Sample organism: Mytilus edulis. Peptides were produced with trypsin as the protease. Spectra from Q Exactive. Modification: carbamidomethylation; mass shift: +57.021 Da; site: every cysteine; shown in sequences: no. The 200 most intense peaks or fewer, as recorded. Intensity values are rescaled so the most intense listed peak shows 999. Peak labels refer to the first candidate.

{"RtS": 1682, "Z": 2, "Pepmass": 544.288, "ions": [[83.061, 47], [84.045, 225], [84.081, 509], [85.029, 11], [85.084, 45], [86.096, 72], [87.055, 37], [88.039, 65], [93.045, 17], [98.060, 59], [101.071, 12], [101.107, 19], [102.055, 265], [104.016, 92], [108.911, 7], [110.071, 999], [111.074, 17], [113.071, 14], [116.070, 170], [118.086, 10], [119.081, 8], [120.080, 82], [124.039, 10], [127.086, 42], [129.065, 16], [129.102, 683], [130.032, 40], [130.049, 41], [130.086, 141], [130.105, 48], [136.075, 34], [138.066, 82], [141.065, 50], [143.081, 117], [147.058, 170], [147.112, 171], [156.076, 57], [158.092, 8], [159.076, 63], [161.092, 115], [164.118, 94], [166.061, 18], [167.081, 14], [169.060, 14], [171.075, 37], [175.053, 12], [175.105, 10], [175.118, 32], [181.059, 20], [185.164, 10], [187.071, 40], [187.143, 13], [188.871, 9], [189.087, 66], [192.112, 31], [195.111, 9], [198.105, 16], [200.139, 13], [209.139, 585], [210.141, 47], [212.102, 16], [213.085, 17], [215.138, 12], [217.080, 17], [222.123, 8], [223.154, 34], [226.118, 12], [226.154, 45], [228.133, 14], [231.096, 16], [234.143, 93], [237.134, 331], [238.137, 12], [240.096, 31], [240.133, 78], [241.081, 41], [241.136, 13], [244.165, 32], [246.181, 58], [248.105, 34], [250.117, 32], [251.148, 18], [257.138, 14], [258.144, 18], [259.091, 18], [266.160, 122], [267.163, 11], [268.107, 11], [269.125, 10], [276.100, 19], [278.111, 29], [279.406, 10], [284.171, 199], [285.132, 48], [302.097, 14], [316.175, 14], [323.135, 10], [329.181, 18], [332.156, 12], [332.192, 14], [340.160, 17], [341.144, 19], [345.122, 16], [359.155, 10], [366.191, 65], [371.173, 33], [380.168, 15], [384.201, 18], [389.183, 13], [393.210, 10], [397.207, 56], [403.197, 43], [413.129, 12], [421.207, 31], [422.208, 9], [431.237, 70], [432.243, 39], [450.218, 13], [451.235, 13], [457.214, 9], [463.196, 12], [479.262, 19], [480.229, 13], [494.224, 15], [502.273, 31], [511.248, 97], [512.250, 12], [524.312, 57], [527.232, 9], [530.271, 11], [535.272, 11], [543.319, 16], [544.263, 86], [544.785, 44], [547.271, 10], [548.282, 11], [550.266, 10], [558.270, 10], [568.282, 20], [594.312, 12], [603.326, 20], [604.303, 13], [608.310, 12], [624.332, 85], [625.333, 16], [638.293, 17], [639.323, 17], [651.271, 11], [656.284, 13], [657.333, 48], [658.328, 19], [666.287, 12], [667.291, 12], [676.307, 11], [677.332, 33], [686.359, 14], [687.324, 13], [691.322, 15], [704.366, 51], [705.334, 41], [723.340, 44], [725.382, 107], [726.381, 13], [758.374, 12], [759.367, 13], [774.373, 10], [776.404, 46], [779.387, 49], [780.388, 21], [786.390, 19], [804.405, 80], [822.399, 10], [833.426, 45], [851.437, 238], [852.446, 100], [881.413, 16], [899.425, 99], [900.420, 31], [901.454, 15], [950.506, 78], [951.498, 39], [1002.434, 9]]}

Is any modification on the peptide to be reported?
No reportable modification.

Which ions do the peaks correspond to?
| m/z | ion |
|---|---|
| 84.08 | Imm-K-NH3 |
| 85.08 | Imm-K-NH3 isotope |
| 101.11 | Imm-K |
| 110.07 | Imm-H |
| 111.07 | Imm-H isotope |
| 120.08 | Imm-F |
| 129.10 | y1-H2O |
| 130.09 | y1-NH3 |
| 147.11 | y1 |
| 209.14 | a2 |
| 210.14 | a2 isotope |
| 237.13 | b2 |
| 238.14 | b2 isotope |
| 266.16 | y2-H2O |
| 267.16 | y2-H2O isotope |
| 284.17 | y2 |
| 366.19 | b3-H2O |
| 384.20 | b3 |
| 421.21 | internal FTTA |
| 422.21 | internal FTTA isotope |
| 431.24 | y3 |
| 432.24 | y3 isotope |
| 457.21 | internal TAFH |
| 502.27 | y4 |
| 568.28 | b5-H2O |
| 603.33 | y5 |
| 639.32 | b6-H2O |
| 657.33 | b6 |
| 686.36 | y6-H2O |
| 704.37 | y6 |
| 776.40 | a7 |
| 786.39 | b7-H2O |
| 804.41 | b7 |
| 833.43 | y7-H2O |
| 851.44 | y7 |
| 852.45 | y7 isotope |
| 950.51 | y8 |

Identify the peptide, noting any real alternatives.
- HVFTTAFHK 0.99

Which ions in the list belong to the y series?
y1, y2, y3, y4, y5, y6, y7 and y8.

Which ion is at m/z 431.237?
m/z 431.237, ion y3, the last 3 residues (FHK), charge 1+.

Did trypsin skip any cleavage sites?
The peptide contains none.